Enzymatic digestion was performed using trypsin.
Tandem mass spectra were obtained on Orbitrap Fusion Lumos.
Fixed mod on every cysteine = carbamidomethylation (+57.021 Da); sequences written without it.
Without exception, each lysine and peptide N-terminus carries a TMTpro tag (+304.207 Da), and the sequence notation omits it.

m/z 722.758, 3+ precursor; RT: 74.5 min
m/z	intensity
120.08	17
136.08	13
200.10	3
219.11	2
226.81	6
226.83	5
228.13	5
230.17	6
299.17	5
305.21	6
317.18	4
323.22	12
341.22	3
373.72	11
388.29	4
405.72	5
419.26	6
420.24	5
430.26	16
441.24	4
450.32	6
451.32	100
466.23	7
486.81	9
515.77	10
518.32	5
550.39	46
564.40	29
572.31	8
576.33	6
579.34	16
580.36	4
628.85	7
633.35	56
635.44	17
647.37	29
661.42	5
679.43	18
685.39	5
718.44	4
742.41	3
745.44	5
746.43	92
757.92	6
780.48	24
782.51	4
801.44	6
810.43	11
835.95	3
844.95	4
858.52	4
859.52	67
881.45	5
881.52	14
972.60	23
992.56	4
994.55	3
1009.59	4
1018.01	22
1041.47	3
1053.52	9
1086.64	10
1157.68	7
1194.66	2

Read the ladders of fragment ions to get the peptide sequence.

Converting the precursor at m/z 722.758 (3+) to neutral mass gives 2165.252 Da.

Stepping through the y ions from the C-terminus, beginning from water plus a proton (19.018):
y1 451.32: +432.30 = K(+304.21)
y2 550.39: +99.07 = V
y3 679.43: +129.04 = E
y4 780.48: +101.05 = T
y5 881.52: +101.04 = T
y 1194.66: +313.14 = a gap that this step does not resolve
Interval from the last y ion to the full peptide (MH+): 971.60 = a gap that this step does not resolve

b ions read from the N-terminal end; the starting point is a proton (1.007):
b1 419.26: +418.25 = N with the terminal +304.21
b2 518.32: +99.06 = V
b3 633.35: +115.03 = D
b4 746.43: +113.08 = L/I
b5 859.52: +113.09 = L/I
b6 972.60: +113.08 = L/I
b7 1086.64: +114.04 = N
b8 1157.68: +71.04 = A

The complement of y 881.52 lies 128.07 from b 1157.68: Q

The peptide NVDIILNAQTTEVK is the match, with a theoretical mass of 2165.255 Da. The mass differences alone cannot distinguish L from I.

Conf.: 0.99
Matched peaks: y1 at 451.32; y2 at 550.39; y3 at 679.43; y4 at 780.48; y5 at 881.52; y8 at 1194.66; b1 at 419.26; b2 at 518.32; b3 at 633.35; b4 at 746.43; b5 at 859.52; b6 at 972.60; b7 at 1086.64; b8 at 1157.68; y3-H2O at 661.42; y6-NH3 at 992.56; a4 at 718.44; int. AQ at 200.10; int. LN at 228.13; int. LNA at 299.17; int. ILN at 341.22; cleaved tag at 305.21